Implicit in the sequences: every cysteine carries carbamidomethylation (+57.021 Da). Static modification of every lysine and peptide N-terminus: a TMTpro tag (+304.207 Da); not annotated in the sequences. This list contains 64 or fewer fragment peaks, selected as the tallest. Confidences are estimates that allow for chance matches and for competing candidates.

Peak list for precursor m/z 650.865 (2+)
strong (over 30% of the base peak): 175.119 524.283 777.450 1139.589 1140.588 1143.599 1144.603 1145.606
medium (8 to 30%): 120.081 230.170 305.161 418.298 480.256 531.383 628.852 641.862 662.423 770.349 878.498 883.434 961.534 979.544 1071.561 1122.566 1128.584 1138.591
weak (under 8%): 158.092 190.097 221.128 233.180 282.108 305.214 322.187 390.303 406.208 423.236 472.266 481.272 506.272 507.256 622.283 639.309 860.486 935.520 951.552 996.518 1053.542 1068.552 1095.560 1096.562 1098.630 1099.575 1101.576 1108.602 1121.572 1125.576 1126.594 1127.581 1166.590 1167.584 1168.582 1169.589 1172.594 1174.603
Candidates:
- LLMDTTFR - 0.99
PTMs: only the fixed ones; Molecular formula: C52[13C]7H98N12[15N]2O16S; Calculated mass: 1299.7181 Da; Cleavages seen: 7 of 7; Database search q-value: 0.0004; Peptide ends: one end was not made by the enzyme; Stretches of unproven order: none
Ion assignments: 120.08 [imm(F)], 158.09 [y1-NH3], 175.12 [y1], 305.16 [y2-NH3], 305.21 [cleaved tag], 322.19 [y2], 390.30 [a1], 406.21 [y3-NH3], 418.30 [b1], 423.24 [y3], 506.27 [y4-H2O], 507.26 [y4-NH3], 524.28 [y4], 531.38 [b2], 622.28 [y5-NH3], 639.31 [y5], 641.86 [precursor-H2O++], 662.42 [b3], 770.35 [y6], 777.45 [b4], 860.49 [b5-H2O], 878.50 [b5], 883.43 [y7], 951.55 [a6], 961.53 [b6-H2O], 979.54 [b6], 1108.60 [b7-H2O]

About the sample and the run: Source species: Mus musculus. Sample conditions: extract: streptavidin-enriched biotinylated proteins; fraction: fraction 9. Protease used: trypsin. Peptides were fragmented with HCD.